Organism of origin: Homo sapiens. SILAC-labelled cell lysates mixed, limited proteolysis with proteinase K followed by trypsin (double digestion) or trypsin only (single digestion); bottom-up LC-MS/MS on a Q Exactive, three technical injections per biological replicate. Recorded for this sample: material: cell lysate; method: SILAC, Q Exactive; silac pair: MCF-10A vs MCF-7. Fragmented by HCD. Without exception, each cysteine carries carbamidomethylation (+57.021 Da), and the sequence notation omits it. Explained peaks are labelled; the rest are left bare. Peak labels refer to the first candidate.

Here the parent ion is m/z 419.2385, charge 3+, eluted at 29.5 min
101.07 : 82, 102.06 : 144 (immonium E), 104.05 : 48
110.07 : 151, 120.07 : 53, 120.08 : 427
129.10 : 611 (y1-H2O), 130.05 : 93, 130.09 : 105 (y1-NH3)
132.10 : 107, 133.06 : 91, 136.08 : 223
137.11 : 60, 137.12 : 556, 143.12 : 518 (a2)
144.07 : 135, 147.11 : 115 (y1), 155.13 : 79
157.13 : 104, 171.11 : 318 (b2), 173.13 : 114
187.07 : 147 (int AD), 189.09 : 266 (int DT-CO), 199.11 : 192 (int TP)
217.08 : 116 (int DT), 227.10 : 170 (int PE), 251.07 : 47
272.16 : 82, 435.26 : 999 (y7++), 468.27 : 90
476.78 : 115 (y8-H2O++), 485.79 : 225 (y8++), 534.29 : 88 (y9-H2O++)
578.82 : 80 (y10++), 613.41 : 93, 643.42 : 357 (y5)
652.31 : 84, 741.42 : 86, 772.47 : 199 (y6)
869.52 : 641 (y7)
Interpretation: VADTPENLRLK
Posterior probability: 0.99
PTMs: none
Precursor error: +0.4 ppm
Matched intensity: 66%
Bond coverage: 7 of 10
Source protein: LIM and SH3 domain protein 1 (LASP1, Q14847)
Taxon: Homo sapiens
Measured neutral mass: 1254.694 Da